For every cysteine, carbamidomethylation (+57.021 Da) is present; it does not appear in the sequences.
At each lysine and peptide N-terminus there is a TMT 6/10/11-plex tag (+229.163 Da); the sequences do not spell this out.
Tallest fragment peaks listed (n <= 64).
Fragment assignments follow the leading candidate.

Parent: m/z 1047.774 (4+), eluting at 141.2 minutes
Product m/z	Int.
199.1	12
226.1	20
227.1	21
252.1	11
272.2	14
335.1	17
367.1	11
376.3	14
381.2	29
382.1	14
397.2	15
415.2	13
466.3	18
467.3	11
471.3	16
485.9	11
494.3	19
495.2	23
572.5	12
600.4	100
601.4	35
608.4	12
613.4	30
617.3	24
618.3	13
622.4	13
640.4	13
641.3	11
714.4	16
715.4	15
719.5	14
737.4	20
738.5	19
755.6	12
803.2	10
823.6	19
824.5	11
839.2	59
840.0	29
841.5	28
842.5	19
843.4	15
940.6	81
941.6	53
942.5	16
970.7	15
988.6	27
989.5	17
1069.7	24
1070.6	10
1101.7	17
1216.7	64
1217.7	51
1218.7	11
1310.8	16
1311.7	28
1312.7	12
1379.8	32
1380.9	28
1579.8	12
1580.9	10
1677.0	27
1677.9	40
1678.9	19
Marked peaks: y2 (272.2), b3 (471.3), b4 (600.4), b4 isotope (601.4), y5 (613.4), y6 (714.4), b7-H2O (823.6), b7-H2O isotope (824.5), y16++ (839.2), b7 (841.5), b7 isotope (842.5), y8 (940.6), y8 isotope (941.6), b8-H2O (970.7), b8 (988.6), b8 isotope (989.5), y9 (1069.7), y9 isotope (1070.6), b9 (1101.7), b10 (1216.7), b10 isotope (1217.7), y12 (1310.8), b11 (1379.8), b11 isotope (1380.9), y15 (1579.8), y15 isotope (1580.9), y16 (1677.0)
Peptide candidates:
#1 GLAEPGSFLDYPSTEPQPGPELPPGDGALEPETPMLPR - fairly confident, 90%
Modified residues: only the fixed ones
Molecular formula: C185[13C]4H288N43[15N]O61S
Theoretical neutral mass: 4187.0612 Da
Explained intensity: 57%
Bond coverage: 15 of 37
Residues the ladder does not order: G1-A3, P5-S7, P12-L22, P24-D26, G27-L29, P31-E32, P34-L36, P37-R38

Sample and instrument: This one is from Homo sapiens. Digest: trypsin. Instrument: Orbitrap Fusion; fragmentation: HCD. Low-resolution MS/MS; allow 0.5 m/z on fragment masses.